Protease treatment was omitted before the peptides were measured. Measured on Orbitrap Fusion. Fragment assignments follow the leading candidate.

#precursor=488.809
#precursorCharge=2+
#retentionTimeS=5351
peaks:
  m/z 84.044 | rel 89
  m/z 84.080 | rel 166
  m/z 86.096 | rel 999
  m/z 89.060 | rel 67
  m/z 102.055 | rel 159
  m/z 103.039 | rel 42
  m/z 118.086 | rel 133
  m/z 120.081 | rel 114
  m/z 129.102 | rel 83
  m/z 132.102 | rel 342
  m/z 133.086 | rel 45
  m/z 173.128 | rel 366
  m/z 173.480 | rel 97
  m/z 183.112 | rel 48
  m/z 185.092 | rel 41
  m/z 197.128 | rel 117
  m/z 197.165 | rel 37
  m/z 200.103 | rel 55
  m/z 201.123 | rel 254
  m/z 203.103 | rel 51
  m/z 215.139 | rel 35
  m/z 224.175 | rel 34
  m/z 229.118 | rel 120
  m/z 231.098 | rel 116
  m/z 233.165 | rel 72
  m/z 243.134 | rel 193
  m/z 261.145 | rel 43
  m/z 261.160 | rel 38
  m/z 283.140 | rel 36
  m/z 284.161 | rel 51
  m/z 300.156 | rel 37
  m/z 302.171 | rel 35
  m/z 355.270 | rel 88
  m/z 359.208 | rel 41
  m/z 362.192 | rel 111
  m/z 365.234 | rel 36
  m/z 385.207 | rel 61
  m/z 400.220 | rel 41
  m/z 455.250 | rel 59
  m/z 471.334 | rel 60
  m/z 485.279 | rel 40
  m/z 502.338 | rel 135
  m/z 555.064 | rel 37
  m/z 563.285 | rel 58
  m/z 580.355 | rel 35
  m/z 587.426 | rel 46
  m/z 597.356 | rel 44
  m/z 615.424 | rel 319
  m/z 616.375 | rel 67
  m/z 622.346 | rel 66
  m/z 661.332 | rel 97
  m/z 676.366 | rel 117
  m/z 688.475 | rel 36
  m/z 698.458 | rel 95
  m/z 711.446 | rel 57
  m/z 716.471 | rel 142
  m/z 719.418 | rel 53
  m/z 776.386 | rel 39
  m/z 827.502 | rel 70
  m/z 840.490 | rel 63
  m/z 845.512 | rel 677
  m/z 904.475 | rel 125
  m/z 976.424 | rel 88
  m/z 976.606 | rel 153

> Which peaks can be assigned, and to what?
132.10 -> y1, 261.15 -> y2, 362.19 -> y3, 622.35 -> y5, 355.27 -> b3, 502.34 -> b4, 615.42 -> b5, 716.47 -> b6, 845.51 -> b7, 243.13 -> y2-H2O, 224.18 -> b2-H2O, 698.46 -> b6-H2O, 827.50 -> b7-H2O, 587.43 -> a5, 688.48 -> a6, 976.61 -> p, 197.13 -> int(IT-H2O), 203.10 -> int(TE-CO), 215.14 -> int(IT), 231.10 -> int(TE), 233.17 -> int(LF-CO), 261.16 -> int(LF), 84.04 -> Imm-E-H2O, 84.08 -> Imm-K-NH3, 86.10 -> Imm-L/I, 102.06 -> Imm-E, 120.08 -> Imm-F

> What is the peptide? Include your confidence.
KLLFITEI (99%)